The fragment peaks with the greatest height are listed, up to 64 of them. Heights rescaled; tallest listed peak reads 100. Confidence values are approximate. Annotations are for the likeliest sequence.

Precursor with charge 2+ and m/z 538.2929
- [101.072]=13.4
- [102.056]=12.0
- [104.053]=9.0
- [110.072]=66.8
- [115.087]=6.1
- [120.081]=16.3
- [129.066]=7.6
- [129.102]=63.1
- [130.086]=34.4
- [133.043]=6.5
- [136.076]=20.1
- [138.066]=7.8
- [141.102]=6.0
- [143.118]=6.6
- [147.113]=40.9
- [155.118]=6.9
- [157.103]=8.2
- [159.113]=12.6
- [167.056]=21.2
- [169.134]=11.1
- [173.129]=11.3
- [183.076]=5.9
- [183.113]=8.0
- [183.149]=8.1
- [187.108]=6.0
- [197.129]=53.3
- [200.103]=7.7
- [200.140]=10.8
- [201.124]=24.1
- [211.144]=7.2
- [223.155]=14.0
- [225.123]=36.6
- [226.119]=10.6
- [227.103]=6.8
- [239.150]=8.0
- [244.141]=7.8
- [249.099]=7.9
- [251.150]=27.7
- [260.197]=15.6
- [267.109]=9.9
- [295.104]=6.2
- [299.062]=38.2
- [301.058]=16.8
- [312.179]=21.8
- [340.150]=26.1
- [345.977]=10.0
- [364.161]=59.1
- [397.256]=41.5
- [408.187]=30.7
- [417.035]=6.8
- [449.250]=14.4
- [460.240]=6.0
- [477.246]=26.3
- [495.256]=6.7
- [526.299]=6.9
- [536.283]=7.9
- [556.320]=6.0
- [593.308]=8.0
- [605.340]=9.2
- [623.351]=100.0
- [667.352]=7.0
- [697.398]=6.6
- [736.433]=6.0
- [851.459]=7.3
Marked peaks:
mz,ion
101.072,imm(Q)
102.056,imm(E)
110.072,imm(H)
129.102,y1-H2O
130.086,y1-NH3
147.113,y1
183.149,internal LP-CO
197.129,a2
211.144,internal LP
223.155,internal HL-CO
225.123,b2
227.103,internal PE
249.099,internal EH-H2O
251.150,internal HL
260.197,y2
267.109,internal EH
312.179,y5++
340.150,b3
364.161,internal PEH
397.256,y3
477.246,internal LPEH
526.299,y4
605.340,y5-H2O
623.351,y5
736.433,y6
851.459,y7
Sequence: (pyro)-QLDLPEHLK
Reliability: 99%
Elemental formula: C49H78N12O15
Error: +0.3 ppm
Backbone bonds with an ion: 7 of 8
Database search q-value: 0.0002
Species: Mus musculus
Residues the ladder does not order: Q1-L2

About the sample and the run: Derived from Mus musculus. Sample conditions: fraction: SAX fraction pH 11. Digestion: trypsin. These are HCD spectra.